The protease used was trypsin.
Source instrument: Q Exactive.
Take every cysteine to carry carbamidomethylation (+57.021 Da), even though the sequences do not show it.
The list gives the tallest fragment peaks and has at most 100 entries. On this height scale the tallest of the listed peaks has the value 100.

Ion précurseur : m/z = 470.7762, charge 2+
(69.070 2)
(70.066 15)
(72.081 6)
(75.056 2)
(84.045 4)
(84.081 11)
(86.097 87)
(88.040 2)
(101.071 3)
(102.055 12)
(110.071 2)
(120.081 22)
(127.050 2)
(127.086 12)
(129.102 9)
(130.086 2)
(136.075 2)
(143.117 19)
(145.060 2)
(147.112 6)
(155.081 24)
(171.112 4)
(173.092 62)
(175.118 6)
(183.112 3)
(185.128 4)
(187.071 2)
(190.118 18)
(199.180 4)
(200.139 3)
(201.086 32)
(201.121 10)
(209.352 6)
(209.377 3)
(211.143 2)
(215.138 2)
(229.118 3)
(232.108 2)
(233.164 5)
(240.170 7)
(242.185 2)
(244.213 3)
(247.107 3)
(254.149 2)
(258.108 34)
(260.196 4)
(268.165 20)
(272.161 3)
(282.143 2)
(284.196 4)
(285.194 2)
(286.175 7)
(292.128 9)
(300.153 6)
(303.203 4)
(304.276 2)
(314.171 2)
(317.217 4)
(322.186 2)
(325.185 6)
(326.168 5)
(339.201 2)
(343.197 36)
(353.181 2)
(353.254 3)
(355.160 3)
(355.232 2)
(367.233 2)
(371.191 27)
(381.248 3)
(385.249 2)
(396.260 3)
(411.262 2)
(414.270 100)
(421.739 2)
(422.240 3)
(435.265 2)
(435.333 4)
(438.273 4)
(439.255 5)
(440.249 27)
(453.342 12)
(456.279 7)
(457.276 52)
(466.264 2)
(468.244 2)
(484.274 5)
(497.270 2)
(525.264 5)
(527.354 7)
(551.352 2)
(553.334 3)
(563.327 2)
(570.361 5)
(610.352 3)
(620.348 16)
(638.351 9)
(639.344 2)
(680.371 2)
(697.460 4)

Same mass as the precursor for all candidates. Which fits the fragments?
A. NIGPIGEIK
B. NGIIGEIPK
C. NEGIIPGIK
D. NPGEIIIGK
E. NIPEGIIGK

The answer is C.

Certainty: very strong, 98%
Marked peaks: [(70.066, "P immonium"), (84.045, "E-18 immonium"), (84.081, "K-17 immonium"), (86.097, "L/I immonium"), (102.055, "E immonium"), (129.102, "y1-18"), (130.086, "y1-17"), (147.112, "y1"), (242.185, "y2-18"), (260.196, "y2"), (268.165, "int IPG"), (282.143, "int EGI-18"), (284.196, "int GII"), (300.153, "int EGI"), (317.217, "y3"), (381.248, "int GIIP"), (396.260, "y4-18"), (414.270, "y4"), (527.354, "y5"), (697.460, "y7")]